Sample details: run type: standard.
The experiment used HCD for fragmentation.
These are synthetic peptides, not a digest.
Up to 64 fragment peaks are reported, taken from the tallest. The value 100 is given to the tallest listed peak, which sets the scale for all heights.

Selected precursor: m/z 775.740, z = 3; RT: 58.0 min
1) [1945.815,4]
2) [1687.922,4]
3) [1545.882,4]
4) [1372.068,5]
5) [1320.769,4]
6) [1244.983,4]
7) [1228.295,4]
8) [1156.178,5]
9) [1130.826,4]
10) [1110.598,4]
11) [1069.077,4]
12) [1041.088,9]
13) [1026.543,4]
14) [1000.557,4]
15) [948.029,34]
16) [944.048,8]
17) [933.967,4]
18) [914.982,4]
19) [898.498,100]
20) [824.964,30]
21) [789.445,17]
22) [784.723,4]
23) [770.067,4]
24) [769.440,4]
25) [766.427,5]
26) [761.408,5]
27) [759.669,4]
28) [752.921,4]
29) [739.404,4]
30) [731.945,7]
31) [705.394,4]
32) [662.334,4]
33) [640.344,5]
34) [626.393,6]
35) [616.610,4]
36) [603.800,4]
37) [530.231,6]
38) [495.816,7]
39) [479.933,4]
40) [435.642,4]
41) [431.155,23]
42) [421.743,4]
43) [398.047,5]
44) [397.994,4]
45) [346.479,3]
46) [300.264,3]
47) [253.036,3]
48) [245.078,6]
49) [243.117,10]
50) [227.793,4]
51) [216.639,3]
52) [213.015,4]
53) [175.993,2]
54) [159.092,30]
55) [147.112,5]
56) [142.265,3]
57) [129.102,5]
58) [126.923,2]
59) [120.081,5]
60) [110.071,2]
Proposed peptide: DEWVFADMDLLHKVVAPAIR 0.90
Chemical formula: C107H165N27O29S
Calculated monoisotopic mass: 2324.1987 Da
Backbone bonds with an ion: 8 of 19
Neutral mass: 2324.198 Da
Order not fixed by the main ion series: D1-E2, M8-L11, H12-V14, V15-R20
Matched peaks:
Imm-H 110.071
Imm-F 120.081
Imm-W 159.092
b2 245.078
b3 431.155
y9++ 495.816
b4 530.231
y6 626.393
y13++ 731.945
prec-NH3+++ 770.067
y14++ 789.445
y15++ 824.964
y16++ 898.498
y17++ 948.029
y18++ 1041.088